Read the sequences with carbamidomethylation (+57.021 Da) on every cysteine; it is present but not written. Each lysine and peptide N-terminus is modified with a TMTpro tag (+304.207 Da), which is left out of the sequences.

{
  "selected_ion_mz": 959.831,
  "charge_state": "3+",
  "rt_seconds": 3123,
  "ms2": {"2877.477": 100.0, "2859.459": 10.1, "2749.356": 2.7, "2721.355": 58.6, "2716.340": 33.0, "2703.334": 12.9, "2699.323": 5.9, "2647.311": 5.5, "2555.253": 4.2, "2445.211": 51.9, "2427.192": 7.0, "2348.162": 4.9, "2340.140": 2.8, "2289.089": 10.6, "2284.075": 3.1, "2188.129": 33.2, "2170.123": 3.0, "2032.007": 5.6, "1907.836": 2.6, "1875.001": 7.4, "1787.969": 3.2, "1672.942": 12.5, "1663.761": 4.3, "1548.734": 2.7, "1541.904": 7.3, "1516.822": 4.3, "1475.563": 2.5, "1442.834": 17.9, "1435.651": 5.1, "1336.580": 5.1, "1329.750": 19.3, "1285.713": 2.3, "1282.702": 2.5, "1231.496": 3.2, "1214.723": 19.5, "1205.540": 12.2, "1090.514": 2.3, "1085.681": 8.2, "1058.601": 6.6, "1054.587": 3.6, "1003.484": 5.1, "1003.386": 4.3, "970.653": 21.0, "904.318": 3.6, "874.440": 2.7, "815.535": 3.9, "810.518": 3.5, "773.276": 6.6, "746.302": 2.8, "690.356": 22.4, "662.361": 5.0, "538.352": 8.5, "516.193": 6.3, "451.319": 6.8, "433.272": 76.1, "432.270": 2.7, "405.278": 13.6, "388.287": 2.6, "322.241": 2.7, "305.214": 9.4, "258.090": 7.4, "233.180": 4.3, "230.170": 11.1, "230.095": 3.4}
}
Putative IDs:
1. QPCPSESDMVIDEDKSK	very high
Modified residues: only the fixed ones; Chemical formula: C103[13C]21H204N24[15N]6O42S2; Theoretical neutral mass: 2876.4717 Da; Matched intensity: 69%; Bond coverage: 15 of 16; Protein match: PC4 and SFRS1-interacting protein (Psip1, Q812D1); Position in protein: 201-217; Order not shown by the fragments: P4-S5
Annotation:
m/z 451.319: y1
m/z 538.352: y2
m/z 970.653: y3
m/z 1085.681: y4
m/z 1214.723: y5
m/z 1329.750: y6
m/z 1442.834: y7
m/z 1541.904: y8
m/z 1672.942: y9
m/z 1787.969: y10
m/z 1875.001: y11
m/z 2188.129: y14
m/z 2348.162: y15
m/z 2445.211: y16
m/z 433.272: b1
m/z 690.356: b3
m/z 874.440: b5
m/z 1003.484: b6
m/z 1090.514: b7
m/z 1205.540: b8
m/z 1336.580: b9
m/z 1435.651: b10
m/z 1548.734: b11
m/z 1663.761: b12
m/z 1907.836: b14
m/z 2340.140: b15
m/z 2170.123: y14-18
m/z 405.278: a1
m/z 662.361: a3
m/z 2877.477: parent
m/z 230.095: internal-PC-28
m/z 258.090: internal-PC
m/z 516.193: internal-PSESD
m/z 305.214: tag ion

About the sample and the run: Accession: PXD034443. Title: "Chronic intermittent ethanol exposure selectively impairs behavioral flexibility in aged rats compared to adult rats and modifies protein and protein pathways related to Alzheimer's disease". The biological source of the sample is Rattus norvegicus. The sample: material: hippocampus; time: young adult (8 weeks old at start); tmt mix: ethanol gavage and water gavage rats; fraction: 17. Digestion was done with trypsin. Instrument of acquisition: Q Exactive HF.